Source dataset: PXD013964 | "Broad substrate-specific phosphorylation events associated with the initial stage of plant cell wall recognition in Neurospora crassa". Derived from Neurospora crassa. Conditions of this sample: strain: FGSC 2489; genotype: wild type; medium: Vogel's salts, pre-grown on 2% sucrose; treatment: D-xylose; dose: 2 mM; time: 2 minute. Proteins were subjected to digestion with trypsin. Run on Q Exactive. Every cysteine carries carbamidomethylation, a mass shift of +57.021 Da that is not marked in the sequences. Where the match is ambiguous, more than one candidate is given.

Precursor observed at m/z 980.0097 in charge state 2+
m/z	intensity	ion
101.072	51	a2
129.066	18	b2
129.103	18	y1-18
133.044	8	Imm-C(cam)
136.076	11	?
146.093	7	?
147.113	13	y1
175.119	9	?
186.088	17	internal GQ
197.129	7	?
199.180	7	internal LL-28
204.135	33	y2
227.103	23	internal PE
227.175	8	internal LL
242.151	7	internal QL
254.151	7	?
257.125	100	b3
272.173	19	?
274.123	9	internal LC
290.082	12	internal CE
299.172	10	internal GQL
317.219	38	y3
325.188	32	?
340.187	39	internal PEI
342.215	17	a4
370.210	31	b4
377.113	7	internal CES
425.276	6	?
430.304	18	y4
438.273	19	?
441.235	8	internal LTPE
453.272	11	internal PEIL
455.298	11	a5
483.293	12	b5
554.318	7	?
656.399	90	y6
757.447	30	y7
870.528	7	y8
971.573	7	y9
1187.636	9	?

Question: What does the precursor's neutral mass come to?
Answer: Using (m/z − 1.00728) × 2, the mass is 1958.005 Da.

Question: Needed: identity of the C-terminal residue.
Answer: Lysine [K].

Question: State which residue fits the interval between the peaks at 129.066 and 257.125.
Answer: Gap of 128.059 observed, consistent with residue mass 128.059 for glutamine (Q).

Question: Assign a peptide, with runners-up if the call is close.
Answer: AGQLLCESETLTPEILGK (firm, 99%)

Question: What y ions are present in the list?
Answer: y1, y2, y3, y4, y6, y7, y8 and y9.

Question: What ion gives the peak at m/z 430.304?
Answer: The peak at m/z 430.304 comes from y4, that is, the last 4 residues (ILGK), charge 1+.

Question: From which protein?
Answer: Multifunctional protein pyr-3 (pyr-3, Q7S8A6), residues 1729 to 1746.